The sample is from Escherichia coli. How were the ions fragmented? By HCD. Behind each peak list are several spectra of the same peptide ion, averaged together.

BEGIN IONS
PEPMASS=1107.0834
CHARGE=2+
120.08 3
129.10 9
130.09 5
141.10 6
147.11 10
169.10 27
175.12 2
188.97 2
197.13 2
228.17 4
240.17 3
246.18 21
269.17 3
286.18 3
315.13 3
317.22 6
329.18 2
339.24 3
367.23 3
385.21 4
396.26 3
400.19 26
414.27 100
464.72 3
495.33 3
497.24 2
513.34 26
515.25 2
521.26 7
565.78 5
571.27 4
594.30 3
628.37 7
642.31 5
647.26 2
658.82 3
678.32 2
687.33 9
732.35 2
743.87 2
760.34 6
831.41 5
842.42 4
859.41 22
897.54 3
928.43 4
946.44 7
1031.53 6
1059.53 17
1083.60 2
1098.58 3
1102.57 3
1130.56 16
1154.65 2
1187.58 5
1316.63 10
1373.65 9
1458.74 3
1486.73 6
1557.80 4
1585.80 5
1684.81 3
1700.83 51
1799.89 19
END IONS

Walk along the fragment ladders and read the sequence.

With m/z 1107.0834 and charge 2+, the precursor has a neutral mass of 2212.152 Da.

The y series is read from the C-terminus and starts from water plus a proton (19.018):
y1 147.11: +128.09 = K
y2 246.18: +99.07 = V
y3 317.22: +71.04 = A
y4 414.27: +97.05 = P
y5 513.34: +99.07 = V
y6 628.37: +115.03 = D
y 897.54: +269.17 = perhaps L/I + R (order unknown)
y 1083.60: +186.06 = perhaps W, or A + D, or E + G (order unknown)
y 1154.65: +71.05 = A
Remainder from the last y ion to MH+: 1058.51 = a gap, left open

b series (read from the N-terminus; start 1.007, a proton):
b 400.19: +399.18 = a gap, left open
b 647.26: +247.07 = a gap, left open
b 760.34: +113.08 = L/I
b 859.41: +99.07 = V
b 946.44: +87.03 = S
b 1059.53: +113.09 = L/I
b 1130.56: +71.03 = A
b 1187.58: +57.02 = G
b 1316.63: +129.05 = E
b 1373.65: +57.02 = G
b 1486.73: +113.08 = L/I
b 1585.80: +99.07 = V
b 1700.83: +115.03 = D
b 1799.89: +99.06 = V

So far the sequence reads [399.18 Da][247.07 Da]LVSLAGEGLVDVPAVK, with masses in place of the unread parts. Read L as L or I.

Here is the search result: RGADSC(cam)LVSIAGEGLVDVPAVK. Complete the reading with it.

Gap 399.18 -> RGAD (399.187)
Gap 247.07 -> SC(cam) (247.063)
Total: 2212.152 Da calculated, 2212.152 Da from the precursor.

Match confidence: 99%
Fragment ions: 129.10 y1-H2O; 130.09 y1-NH3; 141.10 internal PA-CO; 147.11 y1; 169.10 internal PA; 197.13 internal VP; 228.17 y2-H2O; 246.18 y2; 315.13 internal AGEG; 317.22 y3; 329.18 internal SIAG; 367.23 internal VPAV; 385.21 internal GLVD; 396.26 y4-H2O; 400.19 b4; 414.27 y4; 513.34 y5; 565.78 b11^2; 594.30 b12^2; 628.37 y6; 647.26 b6; 658.82 b13^2; 678.32 b14-H2O^2; 687.33 b14^2; 732.35 a7; 743.87 b15^2; 760.34 b7; 831.41 a8; 859.41 b8; 897.54 y9; 928.43 b9-H2O; 946.44 b9; 1031.53 a10; 1059.53 b10; 1083.60 y11; 1098.58 p-NH3^2; 1102.57 a11; 1130.56 b11; 1154.65 y12; 1187.58 b12; 1316.63 b13; 1373.65 b14; 1458.74 a15; 1486.73 b15; 1557.80 a16; 1585.80 b16; 1700.83 b17; 1799.89 b18